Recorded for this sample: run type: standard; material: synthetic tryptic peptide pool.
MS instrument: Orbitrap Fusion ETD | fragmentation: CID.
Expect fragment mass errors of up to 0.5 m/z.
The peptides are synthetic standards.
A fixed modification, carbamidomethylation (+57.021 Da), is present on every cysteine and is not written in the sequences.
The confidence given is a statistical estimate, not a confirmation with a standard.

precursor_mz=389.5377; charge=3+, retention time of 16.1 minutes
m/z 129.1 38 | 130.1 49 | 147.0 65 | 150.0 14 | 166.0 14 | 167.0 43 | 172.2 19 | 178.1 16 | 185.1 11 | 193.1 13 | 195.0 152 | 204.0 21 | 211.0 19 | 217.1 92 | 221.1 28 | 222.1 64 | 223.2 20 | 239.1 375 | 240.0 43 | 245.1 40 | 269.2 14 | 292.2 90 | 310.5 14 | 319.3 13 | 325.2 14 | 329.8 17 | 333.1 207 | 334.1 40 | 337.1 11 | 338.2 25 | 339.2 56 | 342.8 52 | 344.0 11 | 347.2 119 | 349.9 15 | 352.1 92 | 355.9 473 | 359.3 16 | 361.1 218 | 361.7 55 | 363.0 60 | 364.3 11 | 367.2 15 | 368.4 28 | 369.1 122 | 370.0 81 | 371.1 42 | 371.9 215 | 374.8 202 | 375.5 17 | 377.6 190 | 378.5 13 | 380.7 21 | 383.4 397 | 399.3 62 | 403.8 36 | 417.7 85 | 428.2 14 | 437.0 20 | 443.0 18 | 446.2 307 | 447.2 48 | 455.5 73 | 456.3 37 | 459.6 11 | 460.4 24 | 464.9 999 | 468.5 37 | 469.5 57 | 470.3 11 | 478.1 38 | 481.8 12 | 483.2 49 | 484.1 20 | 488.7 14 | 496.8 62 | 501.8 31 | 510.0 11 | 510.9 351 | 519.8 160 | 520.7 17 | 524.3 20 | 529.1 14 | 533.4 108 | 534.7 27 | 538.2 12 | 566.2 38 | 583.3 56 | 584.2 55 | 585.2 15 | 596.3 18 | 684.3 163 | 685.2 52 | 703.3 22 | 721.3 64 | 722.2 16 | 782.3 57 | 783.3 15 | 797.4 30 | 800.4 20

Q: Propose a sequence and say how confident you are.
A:
1. THMITHIGEK - 99%

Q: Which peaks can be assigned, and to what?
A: [(129.1, "y1-H2O"), (130.1, "y1-NH3"), (147.0, "y1"), (195.0, "y5+++"), (221.1, "b2-H2O"), (239.1, "b2"), (292.2, "y5++"), (333.1, "y3"), (352.1, "b6-H2O++ or b3-H2O"), (355.9, "y9+++"), (361.1, "b6++"), (383.4, "p-H2O+++"), (399.3, "y7++"), (417.7, "b7++"), (446.2, "y4"), (447.2, "y4 iso1"), (464.9, "y8++"), (483.2, "b4"), (484.1, "b4 iso1"), (510.9, "b9++"), (533.4, "y9++"), (583.3, "y5"), (684.3, "y6"), (685.2, "y6 iso1"), (703.3, "b6-H2O"), (721.3, "b6"), (722.2, "b6 iso1"), (797.4, "y7")]